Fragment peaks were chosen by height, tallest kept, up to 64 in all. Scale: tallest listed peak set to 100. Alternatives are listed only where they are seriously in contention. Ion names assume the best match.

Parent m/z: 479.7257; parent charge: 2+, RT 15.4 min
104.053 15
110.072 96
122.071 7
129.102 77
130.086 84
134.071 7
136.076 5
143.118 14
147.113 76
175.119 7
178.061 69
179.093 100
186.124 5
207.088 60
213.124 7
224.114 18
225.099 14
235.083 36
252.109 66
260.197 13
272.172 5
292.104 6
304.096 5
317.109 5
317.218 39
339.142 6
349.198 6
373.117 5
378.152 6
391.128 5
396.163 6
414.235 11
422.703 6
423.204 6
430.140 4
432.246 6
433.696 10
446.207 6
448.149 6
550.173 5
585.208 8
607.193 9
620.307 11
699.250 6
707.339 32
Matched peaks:
mz,ion
147.113,y1 +K
260.197,y2 +L
317.218,y3 +G
432.246,y4 +D
620.307,y6 +GM
707.339,y7 +S
422.703,y8++ +H
252.109,b2 +(+57.02)-GH
339.142,b3 +S
396.163,b4 +G
699.250,b7 +MDG
129.102,y1-H2O
130.086,y1-NH3
414.235,y4-H2O
378.152,b4-H2O
224.114,a2
207.088,HS-H2O internal
225.099,HS internal
304.096,GMD internal
391.128,SGMD internal
104.053,imm(M)
110.072,imm(H)
423.204,y8++ isotope
Rank 1: (+57.02)-GHSGMDGLK (confidence 0.90)
Precursor error: +3.2 ppm
Protein match: Collagen alpha-2(I) chain (Col1a2, Q01149)
Position in protein: 187-195
Order not fixed by the main ion series: none

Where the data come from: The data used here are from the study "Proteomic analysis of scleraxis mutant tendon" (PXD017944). The sample was sourced from Mus musculus. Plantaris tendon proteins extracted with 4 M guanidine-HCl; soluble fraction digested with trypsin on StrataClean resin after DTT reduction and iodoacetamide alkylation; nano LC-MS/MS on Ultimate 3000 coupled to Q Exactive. Sample details: material: plantaris tendon; genotype: scleraxis mutant; treatment: mechanical overload; time: 7 days overload; extract: 4 M guanidine-HCl soluble fraction. Enzyme used for proteolysis: trypsin. Instrument: Q Exactive.